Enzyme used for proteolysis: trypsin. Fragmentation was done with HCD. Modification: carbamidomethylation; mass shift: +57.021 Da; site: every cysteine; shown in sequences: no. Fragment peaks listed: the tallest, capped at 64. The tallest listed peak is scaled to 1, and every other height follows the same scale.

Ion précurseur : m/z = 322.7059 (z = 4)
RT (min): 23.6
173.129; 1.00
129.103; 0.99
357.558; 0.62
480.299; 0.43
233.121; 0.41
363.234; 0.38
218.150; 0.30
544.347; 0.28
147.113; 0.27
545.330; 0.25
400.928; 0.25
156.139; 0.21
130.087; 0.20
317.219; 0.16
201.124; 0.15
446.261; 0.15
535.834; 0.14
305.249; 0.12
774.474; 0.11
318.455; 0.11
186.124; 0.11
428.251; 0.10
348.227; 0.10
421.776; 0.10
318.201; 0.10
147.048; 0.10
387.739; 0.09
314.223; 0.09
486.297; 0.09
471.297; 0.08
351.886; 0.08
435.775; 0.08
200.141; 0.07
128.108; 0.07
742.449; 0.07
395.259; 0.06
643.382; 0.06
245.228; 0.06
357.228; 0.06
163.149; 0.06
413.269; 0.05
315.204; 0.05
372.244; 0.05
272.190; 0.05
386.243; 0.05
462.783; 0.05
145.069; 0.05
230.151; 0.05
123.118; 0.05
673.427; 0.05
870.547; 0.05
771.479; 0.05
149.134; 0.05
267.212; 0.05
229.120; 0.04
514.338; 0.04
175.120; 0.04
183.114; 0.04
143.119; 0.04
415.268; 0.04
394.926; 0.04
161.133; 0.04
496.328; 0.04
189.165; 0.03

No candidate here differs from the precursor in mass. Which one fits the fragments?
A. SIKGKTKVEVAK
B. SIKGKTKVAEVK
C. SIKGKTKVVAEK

SIKGKTKVEVAK, labeled A. How many b and y ions does each candidate match? 20 for A, 15 for B and 15 for C.

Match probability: 99%
Marked peaks:
- y1-H2O, 129.103
- y1-NH3, 130.087
- y1, 147.113
- a2, 173.129
- b2-H2O, 183.114
- internal KG, 186.124
- y2-H2O, 200.141
- b2, 201.124
- y2, 218.150
- internal VE, 229.120
- internal KT, 230.151
- y3, 317.219
- precursor-H2O++++, 318.201
- precursor-H2O++++ 13C, 318.455
- b10+++, 357.558
- y10+++, 363.234
- b7++, 372.244
- b4, 386.243
- y7++, 387.739
- y11+++, 400.928
- b8-NH3++, 413.269
- internal KGKT, 415.268
- b8++, 421.776
- y4-H2O, 428.251
- y4, 446.261
- y9-H2O++, 471.297
- y9++, 480.299
- b9++, 486.297
- b5-H2O, 496.328
- b5, 514.338
- b10++, 535.834
- y10++, 544.347
- y5, 545.330
- y6, 673.427
- y7, 774.474